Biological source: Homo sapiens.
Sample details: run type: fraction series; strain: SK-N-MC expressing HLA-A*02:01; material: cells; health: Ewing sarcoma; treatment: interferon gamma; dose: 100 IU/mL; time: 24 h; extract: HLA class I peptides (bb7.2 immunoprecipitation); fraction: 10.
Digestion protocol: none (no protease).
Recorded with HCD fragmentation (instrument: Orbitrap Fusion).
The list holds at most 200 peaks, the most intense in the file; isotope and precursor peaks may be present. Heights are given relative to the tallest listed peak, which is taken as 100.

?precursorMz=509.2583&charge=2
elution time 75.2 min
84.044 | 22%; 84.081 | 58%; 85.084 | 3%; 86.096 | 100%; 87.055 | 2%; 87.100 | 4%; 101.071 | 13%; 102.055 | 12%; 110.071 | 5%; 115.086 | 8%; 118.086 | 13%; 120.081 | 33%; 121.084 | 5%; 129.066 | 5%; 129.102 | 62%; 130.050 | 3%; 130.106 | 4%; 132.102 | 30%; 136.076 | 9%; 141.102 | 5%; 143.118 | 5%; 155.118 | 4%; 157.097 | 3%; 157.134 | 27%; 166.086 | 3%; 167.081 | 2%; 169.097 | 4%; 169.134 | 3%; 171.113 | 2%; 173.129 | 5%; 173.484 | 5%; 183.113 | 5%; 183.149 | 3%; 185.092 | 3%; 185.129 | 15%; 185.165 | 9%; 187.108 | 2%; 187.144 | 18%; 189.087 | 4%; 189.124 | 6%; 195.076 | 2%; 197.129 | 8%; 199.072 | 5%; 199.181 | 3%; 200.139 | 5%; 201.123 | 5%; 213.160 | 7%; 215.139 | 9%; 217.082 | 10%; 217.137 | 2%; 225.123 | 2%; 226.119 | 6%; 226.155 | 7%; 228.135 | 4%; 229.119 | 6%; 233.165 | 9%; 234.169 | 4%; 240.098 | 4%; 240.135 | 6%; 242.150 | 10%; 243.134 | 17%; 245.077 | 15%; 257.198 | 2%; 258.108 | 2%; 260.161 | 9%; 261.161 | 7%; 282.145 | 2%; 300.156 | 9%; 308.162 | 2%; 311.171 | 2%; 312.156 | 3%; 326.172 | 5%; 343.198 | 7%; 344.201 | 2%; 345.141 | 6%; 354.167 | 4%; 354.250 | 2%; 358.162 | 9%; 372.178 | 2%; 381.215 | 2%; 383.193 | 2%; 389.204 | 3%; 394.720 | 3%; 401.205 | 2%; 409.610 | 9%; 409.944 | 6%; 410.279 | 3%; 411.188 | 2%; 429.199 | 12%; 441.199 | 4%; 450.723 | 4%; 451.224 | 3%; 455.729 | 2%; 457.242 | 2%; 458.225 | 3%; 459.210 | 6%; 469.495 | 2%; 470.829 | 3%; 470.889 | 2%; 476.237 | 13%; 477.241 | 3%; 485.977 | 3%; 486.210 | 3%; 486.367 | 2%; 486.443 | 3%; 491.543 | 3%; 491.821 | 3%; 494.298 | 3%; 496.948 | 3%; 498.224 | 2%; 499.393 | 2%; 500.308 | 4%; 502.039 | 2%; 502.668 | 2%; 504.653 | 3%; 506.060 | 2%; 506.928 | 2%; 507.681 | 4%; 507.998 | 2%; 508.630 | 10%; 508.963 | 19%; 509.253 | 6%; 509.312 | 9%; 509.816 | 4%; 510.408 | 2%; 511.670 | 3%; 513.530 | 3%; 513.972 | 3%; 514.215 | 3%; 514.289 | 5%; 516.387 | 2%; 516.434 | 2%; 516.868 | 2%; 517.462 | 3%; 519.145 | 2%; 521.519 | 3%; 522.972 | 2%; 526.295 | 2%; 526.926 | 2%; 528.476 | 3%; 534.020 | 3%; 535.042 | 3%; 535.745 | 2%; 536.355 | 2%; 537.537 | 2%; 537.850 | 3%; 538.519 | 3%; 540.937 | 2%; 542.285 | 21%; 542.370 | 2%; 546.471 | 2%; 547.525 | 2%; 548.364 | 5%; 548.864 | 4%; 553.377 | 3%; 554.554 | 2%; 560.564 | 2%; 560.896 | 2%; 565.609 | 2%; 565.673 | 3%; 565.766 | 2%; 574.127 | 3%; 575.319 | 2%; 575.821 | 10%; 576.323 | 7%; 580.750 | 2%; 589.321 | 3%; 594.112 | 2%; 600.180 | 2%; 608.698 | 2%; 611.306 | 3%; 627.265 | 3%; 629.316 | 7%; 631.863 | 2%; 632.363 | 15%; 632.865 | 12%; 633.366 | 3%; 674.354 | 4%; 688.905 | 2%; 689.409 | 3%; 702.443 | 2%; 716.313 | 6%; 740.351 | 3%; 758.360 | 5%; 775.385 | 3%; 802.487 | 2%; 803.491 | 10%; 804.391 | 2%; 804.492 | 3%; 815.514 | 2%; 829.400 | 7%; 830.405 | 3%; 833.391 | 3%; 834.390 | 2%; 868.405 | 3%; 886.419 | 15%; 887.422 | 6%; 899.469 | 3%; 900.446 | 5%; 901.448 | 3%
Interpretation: ALDELSEQL
P(correct): 99%
Mods: none
Calculated mass: 1016.5026 Da
Precursor mass error: -0.5 ppm
Share of listed intensity explained: 33%
Backbone bonds with an ion: 7 of 8
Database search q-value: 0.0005
Source protein: Apolipoprotein L domain-containing protein 1 (APOLD1, Q96LR9)
Species: Homo sapiens
Precursor neutral mass: 1016.502 Da
Assigned peaks: 132.102 is y1; 260.161 is y2; 389.204 is y3; 476.237 is y4; 589.321 is y5; 833.391 is y7; 185.129 is b2; 300.156 is b3; 429.199 is b4; 542.285 is b5; 629.316 is b6; 758.360 is b7; 886.419 is b8; 242.150 is y2-H2O; 243.134 is y2-NH3; 372.178 is y3-NH3; 458.225 is y4-H2O; 459.210 is y4-NH3; 282.145 is b3-H2O; 411.188 is b4-H2O; 611.306 is b6-H2O; 740.351 is b7-H2O; 868.405 is b8-H2O; 157.134 is a2; 401.205 is a4; 514.289 is a5; 345.141 is int. SEQ; 358.162 is int. LDE; 84.044 is Imm-E-H2O; 86.096 is Imm-L/I; 101.071 is Imm-Q; 102.055 is Imm-E; 87.100 is Imm-L/I 13C; 477.241 is y4 13C; 834.390 is y7 13C; 887.422 is b8 13C
Probable second peptide in the scan: VLAFENPQV [z=2] - 118.086 is y1; 213.160 is b2; 343.198 is y3; 457.242 is y4; 674.354 is b6; 804.391 is y7; 899.469 is b8